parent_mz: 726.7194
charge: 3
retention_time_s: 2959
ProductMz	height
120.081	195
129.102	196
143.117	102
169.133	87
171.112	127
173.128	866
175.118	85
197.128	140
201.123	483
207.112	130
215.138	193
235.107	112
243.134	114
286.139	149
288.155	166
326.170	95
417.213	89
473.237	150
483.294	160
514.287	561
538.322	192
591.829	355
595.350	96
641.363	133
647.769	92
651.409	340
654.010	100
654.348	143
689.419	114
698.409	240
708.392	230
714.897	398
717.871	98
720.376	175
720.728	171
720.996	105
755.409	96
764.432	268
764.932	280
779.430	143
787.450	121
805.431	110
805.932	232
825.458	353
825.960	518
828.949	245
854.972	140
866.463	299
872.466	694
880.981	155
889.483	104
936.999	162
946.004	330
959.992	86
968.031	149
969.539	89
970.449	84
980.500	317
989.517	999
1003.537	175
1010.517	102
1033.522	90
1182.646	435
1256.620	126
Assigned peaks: 120.081 immonium F, 129.102 y1-H2O+, 169.133 internal VP-CO, 173.128 a2+, 197.128 internal VP, 201.123 b2+, 207.112 internal SF-CO, 235.107 internal SF, 288.155 b3+, 326.170 internal PDL, 417.213 b4-H2O+, 591.829 y11++, 641.363 y12++, 714.897 y13++, 764.432 y14++, 764.932 y14++ iso1, 828.949 y15++, 872.466 y16++, 936.999 y17-H2O++, 946.004 y17++, 980.500 y18-H2O++, 989.517 y18++, 1182.646 y11+
Sequences that fit:
- SLSFSEVFVPDLVNGPTNKK [probable]
Elemental formula: C99H156N24O31
Calculated mass: 2177.1368 Da
Mass error: -0.2 ppm
Bonds covered: 8 of 19
Observed mass: 2177.136 Da

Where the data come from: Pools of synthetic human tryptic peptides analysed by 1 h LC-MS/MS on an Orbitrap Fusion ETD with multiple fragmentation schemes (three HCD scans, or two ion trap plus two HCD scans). How were the ions fragmented? By HCD. Source: synthetic peptides.